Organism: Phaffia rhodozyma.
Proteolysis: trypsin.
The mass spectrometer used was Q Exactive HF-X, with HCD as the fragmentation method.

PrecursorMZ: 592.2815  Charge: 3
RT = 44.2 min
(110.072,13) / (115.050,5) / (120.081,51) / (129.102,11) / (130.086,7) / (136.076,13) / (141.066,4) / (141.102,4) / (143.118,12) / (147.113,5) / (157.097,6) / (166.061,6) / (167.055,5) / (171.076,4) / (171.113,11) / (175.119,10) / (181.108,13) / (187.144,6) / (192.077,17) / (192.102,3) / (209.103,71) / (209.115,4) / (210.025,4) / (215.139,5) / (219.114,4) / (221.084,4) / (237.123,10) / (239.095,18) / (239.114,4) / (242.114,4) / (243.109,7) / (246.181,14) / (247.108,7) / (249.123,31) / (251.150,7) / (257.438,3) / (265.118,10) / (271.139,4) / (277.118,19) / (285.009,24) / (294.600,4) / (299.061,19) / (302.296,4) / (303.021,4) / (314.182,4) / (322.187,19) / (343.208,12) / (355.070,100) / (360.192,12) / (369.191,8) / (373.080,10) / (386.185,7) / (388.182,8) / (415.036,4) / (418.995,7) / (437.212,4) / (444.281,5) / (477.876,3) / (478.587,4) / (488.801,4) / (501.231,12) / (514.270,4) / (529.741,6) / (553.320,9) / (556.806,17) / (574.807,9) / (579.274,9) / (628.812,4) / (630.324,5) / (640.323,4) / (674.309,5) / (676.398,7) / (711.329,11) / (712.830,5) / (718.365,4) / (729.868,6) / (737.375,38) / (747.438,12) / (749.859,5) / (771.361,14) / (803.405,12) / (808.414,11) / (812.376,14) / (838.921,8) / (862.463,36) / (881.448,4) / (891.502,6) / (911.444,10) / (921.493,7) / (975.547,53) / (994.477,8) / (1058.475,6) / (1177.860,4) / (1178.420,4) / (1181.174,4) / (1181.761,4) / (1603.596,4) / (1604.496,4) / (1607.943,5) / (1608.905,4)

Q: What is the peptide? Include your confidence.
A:
- FEAGNVVM(+15.99)VTGGHNNGR - confident

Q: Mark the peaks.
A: imm. H 110.07, imm. F 120.08, y1 175.12, a2 249.12, b2 277.12, y10++ 529.74, y11++ 579.27, y12++ 628.81, y7 711.33, y15++ 749.86, y8 812.38, y9 911.44, y10-CH4SO 994.48, y10 1058.48

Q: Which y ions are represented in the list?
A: y1, y7, y8, y9, y10, y11, y12 and y15.

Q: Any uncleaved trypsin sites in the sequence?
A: Missed sites: 0.

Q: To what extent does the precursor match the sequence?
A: From the calculated m/z, 592.2812, an error of +0.6 ppm follows.

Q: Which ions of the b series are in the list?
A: b2.